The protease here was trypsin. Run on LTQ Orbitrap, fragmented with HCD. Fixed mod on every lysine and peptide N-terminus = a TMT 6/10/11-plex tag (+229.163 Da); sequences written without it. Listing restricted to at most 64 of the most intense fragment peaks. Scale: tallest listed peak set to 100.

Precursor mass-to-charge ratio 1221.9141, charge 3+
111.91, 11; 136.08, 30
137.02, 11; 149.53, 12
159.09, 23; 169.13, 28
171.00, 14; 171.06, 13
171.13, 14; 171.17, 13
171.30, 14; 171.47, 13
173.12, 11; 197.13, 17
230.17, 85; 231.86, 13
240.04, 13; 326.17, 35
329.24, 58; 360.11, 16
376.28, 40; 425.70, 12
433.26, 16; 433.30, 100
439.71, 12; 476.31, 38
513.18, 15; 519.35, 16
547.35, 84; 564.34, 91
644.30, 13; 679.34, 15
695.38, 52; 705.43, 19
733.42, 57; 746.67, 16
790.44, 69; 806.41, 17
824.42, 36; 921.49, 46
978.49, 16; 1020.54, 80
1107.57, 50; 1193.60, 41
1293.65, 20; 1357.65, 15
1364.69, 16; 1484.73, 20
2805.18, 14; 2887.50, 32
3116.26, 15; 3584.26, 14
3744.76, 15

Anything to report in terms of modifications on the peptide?
None to report.

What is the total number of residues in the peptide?
29 residues long.

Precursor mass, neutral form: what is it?
That works out to 3662.720 Da: (m/z − 1.00728) × 3.

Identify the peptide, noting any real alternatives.
VFAWGMGTNYQLGTGQDEDAWSPVEMMGK (0.99)

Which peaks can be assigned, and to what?
* 376.28 = y1
* 433.30 = y2
* 564.34 = y3
* 695.38 = y4
* 824.42 = y5
* 1020.54 = y7
* 1107.57 = y8
* 1293.65 = y9
* 1364.69 = y10
* 329.24 = b1
* 476.31 = b2
* 547.35 = b3
* 733.42 = b4
* 790.44 = b5
* 921.49 = b6
* 1193.60 = b9
* 1484.73 = b11
* 806.41 = y5-H2O
* 519.35 = a3
* 705.43 = a4
* 169.13 = internal-PV-CO
* 197.13 = internal-PV
* 326.17 = internal-PVE
* 360.11 = internal-DED
* 136.08 = immonium Y
* 159.09 = immonium W
* 230.17 = cleaved tag